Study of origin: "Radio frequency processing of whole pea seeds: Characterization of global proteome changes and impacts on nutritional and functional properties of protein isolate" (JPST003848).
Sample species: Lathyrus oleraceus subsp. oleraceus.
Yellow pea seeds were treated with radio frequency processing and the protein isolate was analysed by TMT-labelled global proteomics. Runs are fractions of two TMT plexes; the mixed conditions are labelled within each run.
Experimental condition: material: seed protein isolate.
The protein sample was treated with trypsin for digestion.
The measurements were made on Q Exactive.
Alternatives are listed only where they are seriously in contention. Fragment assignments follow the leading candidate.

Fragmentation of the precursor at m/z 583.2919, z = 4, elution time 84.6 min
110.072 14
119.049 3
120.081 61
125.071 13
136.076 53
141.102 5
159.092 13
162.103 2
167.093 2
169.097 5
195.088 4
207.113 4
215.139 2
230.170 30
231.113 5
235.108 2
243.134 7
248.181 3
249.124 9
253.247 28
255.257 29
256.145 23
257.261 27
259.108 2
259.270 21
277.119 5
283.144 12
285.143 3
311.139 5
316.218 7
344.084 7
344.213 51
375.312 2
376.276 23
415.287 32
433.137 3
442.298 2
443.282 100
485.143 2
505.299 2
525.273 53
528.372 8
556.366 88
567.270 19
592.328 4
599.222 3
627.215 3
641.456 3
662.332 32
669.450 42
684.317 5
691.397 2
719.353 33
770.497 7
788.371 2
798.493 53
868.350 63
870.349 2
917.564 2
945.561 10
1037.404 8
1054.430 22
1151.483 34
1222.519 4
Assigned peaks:
m/z 376.276: y1 +K[+229.1629]
m/z 525.273: y2 +C[+45.9877]
m/z 662.332: y3 +H
m/z 719.353: y4 +G
m/z 868.350: y5 +C[+45.9877]
m/z 1054.430: y6 +W
m/z 1151.483: y7 +P
m/z 1222.519: y8 +A
m/z 344.213: b1 +[+229.1629]-N
m/z 443.282: b2 +V
m/z 556.366: b3 +L
m/z 669.450: b4 +L
m/z 798.493: b5 +E
m/z 945.561: b6 +F
m/z 1037.404: y6-NH3
m/z 316.218: a1
m/z 415.287: a2
m/z 528.372: a3
m/z 641.456: a4
m/z 770.497: a5
m/z 917.564: a6
m/z 141.102: internal AP-CO
m/z 167.093: internal GH-CO
m/z 169.097: internal AP
m/z 195.088: internal GH
m/z 207.113: internal YA-CO
m/z 215.139: internal LE-CO
m/z 235.108: internal YA
m/z 243.134: internal LE
m/z 249.124: internal EF-CO
m/z 259.108: internal EF-H2O
m/z 277.119: internal EF
m/z 283.144: internal FY-CO
m/z 311.139: internal FY
m/z 344.084: internal C[+45.9877]GH
m/z 433.137: internal PWC[+45.9877]
m/z 627.215: internal PWC[+45.9877]GH
m/z 110.072: H immonium
m/z 120.081: F immonium
m/z 136.076: Y immonium
m/z 159.092: W immonium
m/z 230.170: tag ion
Candidate: [+229.1629]-NVLLEFYAPWC[+45.9877]GHC[+45.9877]K[+229.1629]
Match confidence: fairly high
Lower-ranked matches: none in contention
Measured neutral mass: 2329.138 Da